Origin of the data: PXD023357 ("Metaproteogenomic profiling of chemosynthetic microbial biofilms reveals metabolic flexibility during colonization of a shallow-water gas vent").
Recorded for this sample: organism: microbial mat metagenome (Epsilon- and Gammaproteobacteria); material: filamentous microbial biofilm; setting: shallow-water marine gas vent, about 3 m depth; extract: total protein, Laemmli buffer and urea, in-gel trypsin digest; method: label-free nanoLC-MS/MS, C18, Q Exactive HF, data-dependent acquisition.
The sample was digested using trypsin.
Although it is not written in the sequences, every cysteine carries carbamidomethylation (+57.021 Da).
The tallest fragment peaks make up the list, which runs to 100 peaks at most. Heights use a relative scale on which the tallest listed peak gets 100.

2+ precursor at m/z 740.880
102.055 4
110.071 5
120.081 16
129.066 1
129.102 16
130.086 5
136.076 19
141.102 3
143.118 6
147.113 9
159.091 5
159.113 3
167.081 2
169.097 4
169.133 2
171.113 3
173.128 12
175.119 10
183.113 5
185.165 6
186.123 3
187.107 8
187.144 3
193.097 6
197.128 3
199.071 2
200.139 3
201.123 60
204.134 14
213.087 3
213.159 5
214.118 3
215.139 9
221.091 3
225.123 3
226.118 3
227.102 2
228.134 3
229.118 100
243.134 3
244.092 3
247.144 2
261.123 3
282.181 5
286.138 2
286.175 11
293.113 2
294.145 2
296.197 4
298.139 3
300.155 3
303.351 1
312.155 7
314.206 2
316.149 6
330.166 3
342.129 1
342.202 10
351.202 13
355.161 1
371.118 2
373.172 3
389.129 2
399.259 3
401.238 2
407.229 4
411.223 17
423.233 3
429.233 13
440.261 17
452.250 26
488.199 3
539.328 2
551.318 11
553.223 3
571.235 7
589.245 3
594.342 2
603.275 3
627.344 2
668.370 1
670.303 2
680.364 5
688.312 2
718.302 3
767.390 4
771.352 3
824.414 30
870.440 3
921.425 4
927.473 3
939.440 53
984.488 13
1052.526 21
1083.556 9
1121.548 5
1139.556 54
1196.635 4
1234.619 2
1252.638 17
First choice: VEISIDGSEVTFGK (confidence 99%)
Modified residues: none
Chemical formula: C65H105N15O24
Calculated mass: 1479.7457 Da
Bond coverage: 12 of 13
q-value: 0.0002
Observed mass: 1479.745 Da
Peak labels: 229.12 b2 | 201.12 a2 | 1139.56 y11 | 939.44 y9 | 824.41 y8 | 452.25 y4 | 1052.53 y10 | 1252.64 y12 | 411.22 b4-H2O | 120.08 imm(F) | 129.10 y1-H2O | 204.13 y2 | 351.20 y3 | 429.23 b4 | 551.32 y5 | 342.20 b3 | 147.11 y1 | 215.14 internal EI-CO | 187.11 y2-NH3 | 312.16 internal EIS-H2O | 316.15 internal SID | 1121.55 y11-H2O | 680.36 y6 | 130.09 y1-NH3 | 102.06 imm(E) | 921.43 y9-H2O | 767.39 y7 | 330.17 internal EIS | 298.14 internal SID-H2O | 186.12 y2-H2O | 243.13 internal EI | 373.17 internal SIDG | 225.12 internal EI-H2O | 389.13 internal DGSE | 401.24 a4 | 1234.62 y12-H2O | 314.21 a3 | 286.14 internal IDG